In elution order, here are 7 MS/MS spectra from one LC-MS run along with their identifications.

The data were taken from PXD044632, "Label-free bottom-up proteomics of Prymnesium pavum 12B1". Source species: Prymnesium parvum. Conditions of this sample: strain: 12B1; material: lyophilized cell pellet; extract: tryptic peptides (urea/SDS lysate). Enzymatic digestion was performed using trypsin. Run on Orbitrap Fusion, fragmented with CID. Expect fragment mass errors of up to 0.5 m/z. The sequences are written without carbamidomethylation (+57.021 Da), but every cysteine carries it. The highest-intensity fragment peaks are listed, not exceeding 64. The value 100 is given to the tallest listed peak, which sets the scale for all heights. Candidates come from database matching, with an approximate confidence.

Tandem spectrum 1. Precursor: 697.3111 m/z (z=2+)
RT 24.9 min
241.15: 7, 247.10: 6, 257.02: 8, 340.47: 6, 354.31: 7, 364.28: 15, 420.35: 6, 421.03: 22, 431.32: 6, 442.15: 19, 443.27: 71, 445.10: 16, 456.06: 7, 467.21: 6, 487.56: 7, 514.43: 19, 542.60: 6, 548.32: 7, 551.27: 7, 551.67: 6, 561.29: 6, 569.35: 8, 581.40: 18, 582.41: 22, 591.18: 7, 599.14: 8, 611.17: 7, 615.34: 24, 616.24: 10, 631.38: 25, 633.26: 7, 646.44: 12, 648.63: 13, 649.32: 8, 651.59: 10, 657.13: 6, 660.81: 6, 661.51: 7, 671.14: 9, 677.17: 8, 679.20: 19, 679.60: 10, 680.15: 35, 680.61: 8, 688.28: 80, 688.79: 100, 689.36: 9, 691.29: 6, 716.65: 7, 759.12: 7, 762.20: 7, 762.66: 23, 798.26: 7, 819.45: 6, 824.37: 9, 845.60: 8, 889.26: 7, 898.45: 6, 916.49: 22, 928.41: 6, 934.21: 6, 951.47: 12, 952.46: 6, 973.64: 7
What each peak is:
* 241.15 = b2-NH3
* 443.27 = y4
* 514.43 = y5
* 599.14 = b5-NH3
* 615.34 = y6
* 616.24 = b5
* 633.26 = y11^2
* 688.79 = precursor-H2O^2
* 762.20 = b6-NH3
* 951.47 = b8
* 952.46 = b8 13C
Leading candidate: QEDENYTAPAQK
Chance of being right: 90%
Molecular formula: C58H88N16O24; Bond coverage: 5 of 11; Taxon: Prymnesium parvum; Order taken from the database: E2-N5, P9-K12

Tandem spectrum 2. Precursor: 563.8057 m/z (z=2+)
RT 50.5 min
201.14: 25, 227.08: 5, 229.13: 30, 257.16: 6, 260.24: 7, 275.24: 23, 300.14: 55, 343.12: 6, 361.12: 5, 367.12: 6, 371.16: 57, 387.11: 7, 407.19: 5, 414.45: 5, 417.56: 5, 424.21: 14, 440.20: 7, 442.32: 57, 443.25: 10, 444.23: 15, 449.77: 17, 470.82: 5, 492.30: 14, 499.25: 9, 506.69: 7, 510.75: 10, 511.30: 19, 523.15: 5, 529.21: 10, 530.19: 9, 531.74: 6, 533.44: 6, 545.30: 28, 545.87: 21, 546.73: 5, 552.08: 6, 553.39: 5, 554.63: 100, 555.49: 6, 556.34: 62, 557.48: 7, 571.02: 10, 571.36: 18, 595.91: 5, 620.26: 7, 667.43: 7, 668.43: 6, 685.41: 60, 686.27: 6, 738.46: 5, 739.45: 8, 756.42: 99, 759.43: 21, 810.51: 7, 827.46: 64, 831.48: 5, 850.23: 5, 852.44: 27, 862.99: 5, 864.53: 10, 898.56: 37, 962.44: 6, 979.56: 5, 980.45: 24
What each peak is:
* 201.14 = a2
* 229.13 = b2
* 257.16 = y2-H2O
* 275.24 = y2
* 300.14 = b3
* 371.16 = b4
* 424.21 = b5-H2O
* 442.32 = b5
* 443.25 = b5 13C
* 449.77 = y9^2
* 553.39 = b6-H2O
* 554.63 = precursor-H2O^2
* 556.34 = y5
* 557.48 = y5 13C
* 571.36 = b6
* 667.43 = y6-H2O
* 685.41 = y6
* 686.27 = y6 13C
* 738.46 = y7-H2O
* 739.45 = b8
* 756.42 = y7
* 810.51 = y8-NH3
* 827.46 = y8
* 852.44 = b9
* 898.56 = y9
* 962.44 = b10-H2O
* 980.45 = b10
Leading candidate: DLAAAEPAIQK
Chance of being right: 99%
Molecular formula: C49H83N13O17; Bond coverage: 8 of 10; Taxon: Prymnesium parvum; Order taken from the database: D1-L2, P7-A8

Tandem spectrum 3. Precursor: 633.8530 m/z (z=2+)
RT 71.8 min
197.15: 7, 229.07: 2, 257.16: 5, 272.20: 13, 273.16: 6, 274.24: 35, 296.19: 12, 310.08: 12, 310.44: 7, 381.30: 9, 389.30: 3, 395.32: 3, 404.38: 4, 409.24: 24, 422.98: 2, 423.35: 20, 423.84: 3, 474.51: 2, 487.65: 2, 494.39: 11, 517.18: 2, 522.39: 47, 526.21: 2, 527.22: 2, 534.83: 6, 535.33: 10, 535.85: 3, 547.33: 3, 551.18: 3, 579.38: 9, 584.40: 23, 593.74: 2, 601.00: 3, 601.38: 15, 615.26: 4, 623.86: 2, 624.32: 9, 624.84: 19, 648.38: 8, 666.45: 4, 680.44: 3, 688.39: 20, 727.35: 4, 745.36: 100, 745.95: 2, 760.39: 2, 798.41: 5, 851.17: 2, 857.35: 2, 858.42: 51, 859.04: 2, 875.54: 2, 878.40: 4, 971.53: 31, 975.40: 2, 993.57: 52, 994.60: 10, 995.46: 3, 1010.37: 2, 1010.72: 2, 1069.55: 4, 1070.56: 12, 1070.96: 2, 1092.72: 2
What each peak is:
* 197.15 = b2
* 257.16 = y2-NH3
* 274.24 = y2
* 296.19 = b3
* 381.30 = a4
* 389.30 = y3
* 409.24 = b4
* 494.39 = a5
* 522.39 = b5
* 579.38 = b6
* 584.40 = y11^2
* 601.38 = y5
* 624.84 = precursor-H2O^2
* 648.38 = b7-H2O
* 666.45 = b7
* 688.39 = y6
* 727.35 = y7-H2O
* 745.36 = y7
* 858.42 = y8
* 878.40 = b9
* 971.53 = y9
* 993.57 = b10
* 994.60 = b10 13C
* 1070.56 = y10
Leading candidate: VPVILGSPDDVR
Chance of being right: 99%
Molecular formula: C56H95N15O18; Bond coverage: 9 of 11; Taxon: Prymnesium parvum; Order taken from the database: P8-D9, V11-R12

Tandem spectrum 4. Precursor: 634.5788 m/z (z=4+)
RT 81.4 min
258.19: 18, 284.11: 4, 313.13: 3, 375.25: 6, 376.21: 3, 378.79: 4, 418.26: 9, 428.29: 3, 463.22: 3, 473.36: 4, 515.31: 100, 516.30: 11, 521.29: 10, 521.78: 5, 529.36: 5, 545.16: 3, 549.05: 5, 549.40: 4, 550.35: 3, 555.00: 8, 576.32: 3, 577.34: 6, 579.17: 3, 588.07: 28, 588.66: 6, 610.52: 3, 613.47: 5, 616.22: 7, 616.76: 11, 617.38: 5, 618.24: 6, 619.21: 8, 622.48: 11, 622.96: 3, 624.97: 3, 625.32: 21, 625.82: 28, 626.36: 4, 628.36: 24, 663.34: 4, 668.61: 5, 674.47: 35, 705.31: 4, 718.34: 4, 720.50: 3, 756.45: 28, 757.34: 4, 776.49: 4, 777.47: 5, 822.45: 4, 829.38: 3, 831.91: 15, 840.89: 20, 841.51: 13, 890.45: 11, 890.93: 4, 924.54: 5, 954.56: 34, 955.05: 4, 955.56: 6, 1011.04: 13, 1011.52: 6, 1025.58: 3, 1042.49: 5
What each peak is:
* 258.19 = y5^2
* 378.79 = y7^2
* 418.26 = y4
* 428.29 = y8^2
* 473.36 = b4-NH3
* 515.31 = y5
* 516.30 = y5 13C
* 529.36 = y10^2
* 613.47 = y12^2
* 628.36 = y6
* 674.47 = b18^3
* 756.45 = y7
* 757.34 = y7 13C
* 831.91 = b15-H2O^2
* 840.89 = b15^2
* 890.45 = b16^2
* 954.56 = b17^2
* 1011.04 = b18^2
Leading candidate: LKFTEKDGIDYAPTTVQLPGGER
Chance of being right: 90%
Molecular formula: C113H179N29O37; Bond coverage: 7 of 22; Taxon: Prymnesium parvum; Order taken from the database: L1-Y11, A12-P13, G20-R23

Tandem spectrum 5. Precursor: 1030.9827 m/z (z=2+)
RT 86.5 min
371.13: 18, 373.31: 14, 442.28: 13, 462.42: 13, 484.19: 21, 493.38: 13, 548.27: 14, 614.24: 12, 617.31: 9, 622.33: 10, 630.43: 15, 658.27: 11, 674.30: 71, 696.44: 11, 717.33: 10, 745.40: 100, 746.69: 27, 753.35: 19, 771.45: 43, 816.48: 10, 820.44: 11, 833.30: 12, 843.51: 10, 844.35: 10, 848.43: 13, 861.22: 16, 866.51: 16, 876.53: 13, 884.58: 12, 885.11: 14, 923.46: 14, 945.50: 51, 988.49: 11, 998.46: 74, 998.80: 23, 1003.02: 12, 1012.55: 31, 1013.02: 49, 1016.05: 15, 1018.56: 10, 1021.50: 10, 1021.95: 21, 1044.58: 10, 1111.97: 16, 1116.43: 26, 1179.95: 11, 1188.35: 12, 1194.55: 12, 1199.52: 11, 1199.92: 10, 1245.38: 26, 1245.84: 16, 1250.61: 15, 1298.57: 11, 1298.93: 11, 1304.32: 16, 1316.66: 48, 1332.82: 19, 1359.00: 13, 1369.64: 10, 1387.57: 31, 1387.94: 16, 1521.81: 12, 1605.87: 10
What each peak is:
* 462.42 = y4
* 674.30 = y6
* 745.40 = y7
* 816.48 = b7
* 945.50 = y9
* 1021.95 = precursor-H2O^2
* 1044.58 = y10
* 1116.43 = b11
* 1199.52 = b12-H2O
* 1245.84 = y13
* 1298.57 = b13-H2O
* 1316.66 = b13
* 1332.82 = y14
* 1369.64 = b14-H2O
* 1387.57 = b14
* 1605.87 = y16
Leading candidate: VPCVSWSGSGVTVAPDETGR
Chance of being right: 99%
Molecular formula: C87H137N25O31S; Bond coverage: 8 of 19; Taxon: Prymnesium parvum; Order taken from the database: V1-V4, S5-W6, G8-G10, T12-V13, P15-D16, E17-R20

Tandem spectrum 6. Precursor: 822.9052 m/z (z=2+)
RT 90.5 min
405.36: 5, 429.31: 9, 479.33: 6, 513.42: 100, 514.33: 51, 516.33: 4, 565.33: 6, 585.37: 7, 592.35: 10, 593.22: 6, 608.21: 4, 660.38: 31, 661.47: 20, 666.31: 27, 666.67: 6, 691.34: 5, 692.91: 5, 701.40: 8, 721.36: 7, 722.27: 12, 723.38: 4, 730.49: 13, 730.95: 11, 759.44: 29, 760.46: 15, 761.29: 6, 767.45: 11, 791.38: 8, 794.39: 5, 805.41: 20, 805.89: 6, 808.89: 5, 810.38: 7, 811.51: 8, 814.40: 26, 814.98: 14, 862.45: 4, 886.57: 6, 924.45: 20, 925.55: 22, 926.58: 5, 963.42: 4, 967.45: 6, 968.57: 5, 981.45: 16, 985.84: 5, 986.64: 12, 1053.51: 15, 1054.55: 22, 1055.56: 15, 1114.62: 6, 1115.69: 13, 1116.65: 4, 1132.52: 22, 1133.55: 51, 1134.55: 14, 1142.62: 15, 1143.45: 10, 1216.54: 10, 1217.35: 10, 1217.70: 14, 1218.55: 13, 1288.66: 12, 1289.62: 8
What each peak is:
* 429.31 = b4
* 513.42 = y4
* 592.35 = b5
* 660.38 = y5
* 721.36 = b6
* 794.39 = a7
* 805.41 = y6-H2O or b7-NH3
* 924.45 = y7
* 967.45 = b8-H2O
* 1053.51 = y8
* 1114.62 = b9-H2O
* 1132.52 = b9
* 1216.54 = y9
Leading candidate: LMLAYETYM[Oxidation]PQLR
Chance of being right: 90%
Molecular formula: C74H117N17O21S2; Bond coverage: 5 of 12; Taxon: Prymnesium parvum; Order taken from the database: L1-A4, T7-Y8, P10-R13

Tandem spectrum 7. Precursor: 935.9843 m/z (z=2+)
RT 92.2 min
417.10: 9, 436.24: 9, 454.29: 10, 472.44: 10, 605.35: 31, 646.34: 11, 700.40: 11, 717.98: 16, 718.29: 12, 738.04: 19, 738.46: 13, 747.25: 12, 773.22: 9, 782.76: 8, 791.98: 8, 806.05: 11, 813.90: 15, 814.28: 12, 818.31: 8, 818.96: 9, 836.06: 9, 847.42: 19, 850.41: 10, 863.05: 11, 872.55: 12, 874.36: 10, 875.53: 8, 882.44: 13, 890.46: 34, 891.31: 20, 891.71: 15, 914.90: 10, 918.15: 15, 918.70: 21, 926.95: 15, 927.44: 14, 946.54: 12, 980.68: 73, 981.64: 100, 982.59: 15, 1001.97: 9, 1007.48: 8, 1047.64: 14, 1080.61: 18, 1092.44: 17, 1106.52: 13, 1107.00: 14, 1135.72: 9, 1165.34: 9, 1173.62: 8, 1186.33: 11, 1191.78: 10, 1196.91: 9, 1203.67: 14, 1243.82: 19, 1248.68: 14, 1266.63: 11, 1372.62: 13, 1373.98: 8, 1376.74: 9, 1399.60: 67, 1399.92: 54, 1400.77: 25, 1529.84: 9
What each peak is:
* 417.10 = y4
* 454.29 = b5-H2O
* 472.44 = b5
* 605.35 = y6
* 700.40 = y7-H2O or y13^2
* 718.29 = y7
* 847.42 = y8
* 926.95 = precursor-H2O^2
* 946.54 = y9
* 1007.48 = b10-NH3
* 1135.72 = b11-H2O
* 1203.67 = y11
* 1248.68 = b12-H2O
* 1266.63 = b12
* 1399.60 = y13
Leading candidate: LGTSLPVEQVEIGMQGGR
Chance of being right: 90%
Molecular formula: C79H135N23O27S; Bond coverage: 7 of 17; Taxon: Prymnesium parvum; Order taken from the database: L1-L5, P6-V7, E8-Q9, G13-M14, Q15-R18